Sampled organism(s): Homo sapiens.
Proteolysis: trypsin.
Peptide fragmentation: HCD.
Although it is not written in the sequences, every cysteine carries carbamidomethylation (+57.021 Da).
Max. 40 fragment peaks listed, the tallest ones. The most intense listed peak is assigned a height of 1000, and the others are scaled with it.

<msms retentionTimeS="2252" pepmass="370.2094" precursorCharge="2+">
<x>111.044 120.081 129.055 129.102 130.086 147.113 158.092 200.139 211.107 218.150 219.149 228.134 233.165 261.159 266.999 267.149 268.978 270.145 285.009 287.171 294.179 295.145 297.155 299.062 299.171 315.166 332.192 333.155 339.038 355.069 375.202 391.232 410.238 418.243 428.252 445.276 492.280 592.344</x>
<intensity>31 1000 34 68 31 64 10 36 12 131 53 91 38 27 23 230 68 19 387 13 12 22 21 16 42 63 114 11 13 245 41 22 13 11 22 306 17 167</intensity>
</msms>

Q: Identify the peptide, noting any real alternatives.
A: FFLNAK, probability 99%

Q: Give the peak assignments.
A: 120.08 imm(F), 129.10 y1-H2O, 130.09 y1-NH3, 147.11 y1, 200.14 y2-H2O, 218.15 y2, 228.13 int LN, 233.17 int FL-CO, 261.16 int FL, 267.15 a2, 295.15 b2, 299.17 int LNA, 315.17 y3-NH3, 332.19 y3, 375.20 int FLN, 428.25 y4-NH3, 445.28 y4, 592.34 y5

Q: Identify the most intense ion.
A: m/z 120.081 corresponds to imm(F), i.e. the immonium ion of phenylalanine.